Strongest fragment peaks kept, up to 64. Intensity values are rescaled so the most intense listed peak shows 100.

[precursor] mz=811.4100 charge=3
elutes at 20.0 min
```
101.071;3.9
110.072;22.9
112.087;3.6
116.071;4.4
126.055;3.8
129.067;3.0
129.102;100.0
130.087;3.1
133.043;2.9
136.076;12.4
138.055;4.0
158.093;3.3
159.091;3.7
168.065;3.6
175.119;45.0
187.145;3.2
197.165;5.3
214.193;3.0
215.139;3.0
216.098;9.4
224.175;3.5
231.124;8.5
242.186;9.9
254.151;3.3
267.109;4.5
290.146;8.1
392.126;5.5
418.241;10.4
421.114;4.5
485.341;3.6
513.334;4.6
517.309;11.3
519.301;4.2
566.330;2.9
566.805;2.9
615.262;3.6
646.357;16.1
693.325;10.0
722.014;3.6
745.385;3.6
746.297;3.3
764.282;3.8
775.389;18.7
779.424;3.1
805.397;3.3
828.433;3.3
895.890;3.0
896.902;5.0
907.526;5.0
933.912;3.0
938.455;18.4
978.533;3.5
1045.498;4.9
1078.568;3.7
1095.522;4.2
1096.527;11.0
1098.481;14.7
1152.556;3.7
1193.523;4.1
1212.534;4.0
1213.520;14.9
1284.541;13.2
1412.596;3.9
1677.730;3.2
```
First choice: KLTGIKHELQAN(+0.98)C(+57.02)YEEVKDR (0.95)
Modifications: deamidation on N12 and carbamidomethylation on C13 | Formula: C104H170N30O35S | Explained intensity: 53% | Backbone bonds with an ion: 16 of 19 | Neutral mass: 2431.208 Da | Order taken from the database: G4-I5, K6-E8
Peak identities: 101.071 (imm. Q), 110.072 (imm. H), 112.087 (imm. R-NH3), 133.043 (imm. C(cam)), 136.076 (imm. Y), 158.093 (y1-NH3), 175.119 (y1), 187.145 (int. LT-CO), 214.193 (a2), 215.139 (int. LT), 224.175 (b2-H2O), 242.186 (b2), 267.109 (int. HE), 290.146 (y2), 418.241 (y3), 485.341 (a5), 513.334 (b5), 517.309 (y4), 566.330 (b10-NH3^2), 646.357 (y5), 775.389 (y6), 805.397 (precursor-H2O^3), 907.526 (b8), 938.455 (y7), 1045.498 (y17^2), 1098.481 (y8), 1152.556 (y19^2), 1213.520 (y9), 1284.541 (y10), 1412.596 (y11)

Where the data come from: Source organism: Homo sapiens. The sample: material: peripheral blood mononuclear cells; treatment: inflammatory stimulation; extract: cytoplasmic protein fraction; method: Q Exactive, shotgun LC-MS/MS. Proteins were digested with trypsin. The spectra were recorded with HCD fragmentation.